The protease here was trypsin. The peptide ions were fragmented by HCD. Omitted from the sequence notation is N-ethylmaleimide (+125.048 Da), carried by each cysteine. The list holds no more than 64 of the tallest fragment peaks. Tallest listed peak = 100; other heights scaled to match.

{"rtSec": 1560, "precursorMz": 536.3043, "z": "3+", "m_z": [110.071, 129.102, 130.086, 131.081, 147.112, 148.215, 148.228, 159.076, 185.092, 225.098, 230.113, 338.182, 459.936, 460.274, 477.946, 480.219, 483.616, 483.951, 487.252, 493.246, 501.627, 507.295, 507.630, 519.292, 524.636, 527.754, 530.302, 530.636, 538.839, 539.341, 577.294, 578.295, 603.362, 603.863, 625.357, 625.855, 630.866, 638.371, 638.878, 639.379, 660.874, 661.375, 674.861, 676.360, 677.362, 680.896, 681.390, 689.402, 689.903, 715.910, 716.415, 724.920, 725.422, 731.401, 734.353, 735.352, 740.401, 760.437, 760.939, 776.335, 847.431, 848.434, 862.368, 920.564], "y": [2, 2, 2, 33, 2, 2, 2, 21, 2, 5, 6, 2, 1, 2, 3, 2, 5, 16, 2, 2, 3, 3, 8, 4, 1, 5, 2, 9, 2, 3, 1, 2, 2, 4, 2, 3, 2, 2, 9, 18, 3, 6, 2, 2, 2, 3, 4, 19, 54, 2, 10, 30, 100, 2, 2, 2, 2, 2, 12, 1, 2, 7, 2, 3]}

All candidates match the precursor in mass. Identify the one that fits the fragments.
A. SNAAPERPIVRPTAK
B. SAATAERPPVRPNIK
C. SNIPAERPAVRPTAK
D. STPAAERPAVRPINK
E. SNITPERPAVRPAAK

SAATAERPPVRPNIK, labeled B. Ion matches (b and y): 2 for A, 10 for B, 2 for C, 3 for D and 2 for E.

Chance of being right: 99%
Peak annotations: [(129.102, "y1-18"), (130.086, "y1-17"), (131.081, "a2"), (147.112, "y1"), (159.076, "b2"), (230.113, "b3"), (459.936, "y12(3+)"), (460.274, "y12(3+) 13C"), (483.616, "y13(3+)"), (507.295, "y14(3+)"), (530.302, "parent-18(3+)"), (538.839, "y9(2+)"), (539.341, "y9(2+) 13C"), (603.362, "y10(2+)"), (638.878, "y11(2+)"), (661.375, "internal-PPVRPN"), (689.402, "y12(2+)"), (715.910, "y13-18(2+)"), (724.920, "y13(2+)"), (760.437, "y14(2+)"), (920.564, "y8")]